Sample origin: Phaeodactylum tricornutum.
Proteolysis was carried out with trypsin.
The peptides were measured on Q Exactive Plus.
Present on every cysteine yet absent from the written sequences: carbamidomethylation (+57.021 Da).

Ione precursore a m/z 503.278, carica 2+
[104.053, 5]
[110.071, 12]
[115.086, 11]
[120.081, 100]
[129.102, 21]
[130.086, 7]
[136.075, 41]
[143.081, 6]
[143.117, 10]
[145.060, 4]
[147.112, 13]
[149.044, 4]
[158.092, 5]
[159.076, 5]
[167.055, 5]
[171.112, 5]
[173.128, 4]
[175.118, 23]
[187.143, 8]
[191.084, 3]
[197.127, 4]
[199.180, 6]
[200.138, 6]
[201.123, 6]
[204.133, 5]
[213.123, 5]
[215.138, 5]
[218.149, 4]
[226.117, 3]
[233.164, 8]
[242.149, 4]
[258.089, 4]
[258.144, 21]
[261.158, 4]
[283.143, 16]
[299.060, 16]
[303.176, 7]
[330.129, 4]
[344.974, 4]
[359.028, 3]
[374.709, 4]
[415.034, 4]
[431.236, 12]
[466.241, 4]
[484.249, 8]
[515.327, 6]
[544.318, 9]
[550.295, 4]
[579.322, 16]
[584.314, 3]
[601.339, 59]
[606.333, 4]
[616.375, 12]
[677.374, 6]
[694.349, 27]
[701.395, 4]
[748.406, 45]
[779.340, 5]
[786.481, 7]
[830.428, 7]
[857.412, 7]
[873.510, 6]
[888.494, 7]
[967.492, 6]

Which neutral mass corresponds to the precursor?
1004.541 Da, the result of (m/z minus 1.00728) times 2.

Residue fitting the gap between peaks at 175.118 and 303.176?
Difference 128.058, in line with glutamine (Q) (residue mass 128.059).

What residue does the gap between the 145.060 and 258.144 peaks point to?
The peaks are 113.084 apart, matching leucine or isoleucine (L/I) with residue mass 113.084.

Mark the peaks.
175.118  y(1)
303.176  y(2)
431.236  y(3)
544.318  y(4)
601.339  y(5)
748.406  y(6)
374.709  y(6)^2
145.060  b(2)
258.144  b(3)
158.092  y(1)-17
584.314  y(5)-17
143.117  internal GL-28
171.112  internal GL
233.164  internal LF-28
242.149  internal IQ
261.158  internal LF
120.081  immonium F

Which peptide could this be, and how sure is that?
SGLFGIQQR
Chance of being right: 99%

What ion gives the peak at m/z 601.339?
m/z 601.339 represents y(5), namely the last 5 residues (GIQQR), charge 1+.

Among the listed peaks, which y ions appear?
y1, y2, y3, y4, y5 and y6.